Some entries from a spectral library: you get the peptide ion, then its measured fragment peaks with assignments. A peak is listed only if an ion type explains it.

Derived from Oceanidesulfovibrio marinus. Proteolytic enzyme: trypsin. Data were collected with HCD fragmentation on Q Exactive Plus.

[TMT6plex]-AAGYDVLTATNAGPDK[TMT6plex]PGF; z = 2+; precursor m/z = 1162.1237
  230.170 [0.698] <whole tag>
  273.212 [0.080] <a1>
  301.207 [0.233] <b1>
  320.160 [0.071] <y3>
  344.248 [0.036] <a2>
  372.244 [0.221] <b2>
  429.265 [0.123] <b3>
  455.317 [0.028] <int K[TMT6plex]P>
  564.334 [0.067] <a4>
  570.343 [0.037] <int PDK[TMT6plex]>
  592.328 [0.148] <b4>
  627.365 [0.060] <int GPDK[TMT6plex]>
  659.408 [0.032] <y4-H2O>
  677.417 [1.000] <y4>
  707.355 [0.758] <b5>
  806.424 [0.322] <b6>
  889.497 [0.172] <y6>
  919.507 [0.335] <b7>
  946.518 [0.289] <y7>
  993.535 [0.035] <b16-H2O++>
  1002.543 [0.711] <b16++>
  1017.555 [0.116] <y8>
  1020.555 [0.188] <b8>
  1073.582 [0.094] <b9-H2O>
  1079.583 [0.044] <b18++>
  1091.591 [0.111] <b9>
  1131.599 [0.141] <y9>
  1153.114 [0.170] <parent-H2O++>
  1153.611 [0.325] <parent-NH3++>
  1174.632 [0.025] <b10-H2O>
  1192.642 [0.085] <b10>
  1232.648 [0.159] <y10>
  1303.684 [0.096] <y11>
  1306.678 [0.087] <b11>
  1377.719 [0.137] <b12>
  1404.732 [0.149] <y12>
  1434.738 [0.096] <b13>
  1517.813 [0.101] <y13>
  1616.889 [0.093] <y14>
  1629.807 [0.033] <b15-NH3>
  1646.823 [0.264] <b15>
  1731.916 [0.032] <y15>
  1951.989 [0.028] <y17>
Confidence: very high

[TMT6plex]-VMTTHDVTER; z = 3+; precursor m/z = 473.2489
  102.055 [0.118] <immonium E>
  110.072 [1.000] <immonium H>
  112.087 [0.054] <immonium R-NH3>
  158.092 [0.087] <y1-NH3>
  175.119 [0.434] <y1>
  230.170 [0.525] <whole tag>
  286.151 [0.077] <y2-H2O>
  329.238 [0.077] <b1>
  378.685 [0.231] <y6++>
  405.209 [0.093] <y3>
  457.733 [0.230] <b6++>
  460.279 [0.079] <b2>
  467.244 [0.056] <parent-H2O+++>
  504.277 [0.214] <y4>
  543.318 [0.049] <b3-H2O>
  561.326 [0.123] <b3>
  619.304 [0.411] <y5>
  644.363 [0.095] <b4-H2O>
  662.374 [0.218] <b4>
  756.366 [0.081] <y6>
Confidence: very high